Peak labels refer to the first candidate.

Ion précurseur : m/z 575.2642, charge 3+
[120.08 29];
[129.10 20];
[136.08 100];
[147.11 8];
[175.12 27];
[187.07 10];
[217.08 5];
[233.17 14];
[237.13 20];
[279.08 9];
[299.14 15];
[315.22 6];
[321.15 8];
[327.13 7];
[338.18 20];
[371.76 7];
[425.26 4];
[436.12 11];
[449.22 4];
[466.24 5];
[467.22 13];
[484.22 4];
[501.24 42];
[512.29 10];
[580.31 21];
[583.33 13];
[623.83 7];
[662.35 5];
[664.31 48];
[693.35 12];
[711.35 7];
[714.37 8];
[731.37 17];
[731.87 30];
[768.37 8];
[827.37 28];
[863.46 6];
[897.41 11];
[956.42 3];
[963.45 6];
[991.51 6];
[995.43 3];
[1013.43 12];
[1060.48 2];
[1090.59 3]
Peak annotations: immonium Y 136.08, y1 175.12, internal GE 187.07, b2 237.13, internal YY-CO 299.14, y2-NH3 321.15, internal YY 327.13, b3 338.18, b4 467.22, y3-NH3 484.22, y3 501.24, b5 580.31, y4 664.31, b6 711.35, b7 768.37, y5 827.37, b8 897.41, y6 956.42, y7-H2O 995.43, y7 1013.43, b9 1060.48
Proposed sequence: VHTELMGEYYYYR
Match probability: 0.99
Mods: none; Formula: C80H110N18O23S; Theoretical neutral mass: 1722.7712 Da; Precursor error: -0.2 ppm; Matched intensity: 63%; Cleavages seen: 10 of 12; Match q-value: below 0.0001; Species: Mus musculus; Residues the ladder does not order: V1-H2

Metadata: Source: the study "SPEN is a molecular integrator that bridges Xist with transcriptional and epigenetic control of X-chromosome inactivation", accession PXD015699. The sample originates from Mus musculus. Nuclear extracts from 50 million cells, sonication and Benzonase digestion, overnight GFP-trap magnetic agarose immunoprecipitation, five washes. The sample: material: nuclear extract; extract: GFP-trap immunoprecipitate. Proteolysis was carried out with trypsin. Which instrument and fragmentation? Q Exactive HF-X and HCD.